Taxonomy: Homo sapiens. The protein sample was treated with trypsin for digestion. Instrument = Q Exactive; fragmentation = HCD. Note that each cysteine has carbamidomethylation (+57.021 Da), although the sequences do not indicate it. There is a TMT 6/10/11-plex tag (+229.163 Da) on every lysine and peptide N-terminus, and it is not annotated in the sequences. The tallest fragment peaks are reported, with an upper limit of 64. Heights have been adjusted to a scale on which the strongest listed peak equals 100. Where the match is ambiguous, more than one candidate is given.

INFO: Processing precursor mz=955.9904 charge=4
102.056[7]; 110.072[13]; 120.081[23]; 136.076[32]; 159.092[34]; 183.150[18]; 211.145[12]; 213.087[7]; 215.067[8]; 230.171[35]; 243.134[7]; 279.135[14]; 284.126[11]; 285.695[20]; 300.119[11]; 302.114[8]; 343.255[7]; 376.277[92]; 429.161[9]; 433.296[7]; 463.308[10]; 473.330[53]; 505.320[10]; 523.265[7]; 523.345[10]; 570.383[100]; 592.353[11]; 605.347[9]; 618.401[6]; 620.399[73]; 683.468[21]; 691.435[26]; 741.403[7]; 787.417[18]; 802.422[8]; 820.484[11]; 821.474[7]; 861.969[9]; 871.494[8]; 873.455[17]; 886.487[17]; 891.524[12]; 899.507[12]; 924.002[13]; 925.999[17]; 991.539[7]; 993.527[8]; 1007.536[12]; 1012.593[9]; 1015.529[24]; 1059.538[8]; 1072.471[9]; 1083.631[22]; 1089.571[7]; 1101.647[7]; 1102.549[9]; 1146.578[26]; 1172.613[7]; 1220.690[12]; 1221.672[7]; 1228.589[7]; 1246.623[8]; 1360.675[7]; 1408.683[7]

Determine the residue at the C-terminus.
Lysine, K.

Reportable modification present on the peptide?
Nope.

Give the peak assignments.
{"y1+ +K": 376.28, "y2+ +F": 523.35, "y3+ +P": 620.40, "y4+ +A": 691.44, "y5+ +E": 820.48, "y6+ +A": 891.52, "y8+ +PI": 1101.65, "b1+ +I": 343.26, "b6+": 899.51, "b7+ +L": 1012.59, "b8+ +A": 1083.63, "b9+ +H": 1220.69, "b13++": 861.97, "b14++ +Q": 926.00, "b15++ +Y": 1007.54, "b17++ +YD": 1146.58, "int PI-CO": 183.15, "int PI": 211.15, "int DP": 213.09, "int LE": 243.13, "int DPS": 300.12, "int PSDE": 429.16, "immonium E": 102.06, "immonium H": 110.07, "immonium F": 120.08, "immonium Y": 136.08, "whole tag": 230.17}

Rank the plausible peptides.
IEVEQALAHPYLEQYYDPSDEPIAEAPFK, 0.99

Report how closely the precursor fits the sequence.
We calculate m/z 955.9895, so the error is +0.9 ppm.

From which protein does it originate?
Mitogen-activated protein kinase 1 (MAPK1, P28482), residues 302 to 330.

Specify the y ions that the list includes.
y1, y2, y3, y4, y5, y6 and y8.

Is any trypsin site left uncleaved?
None.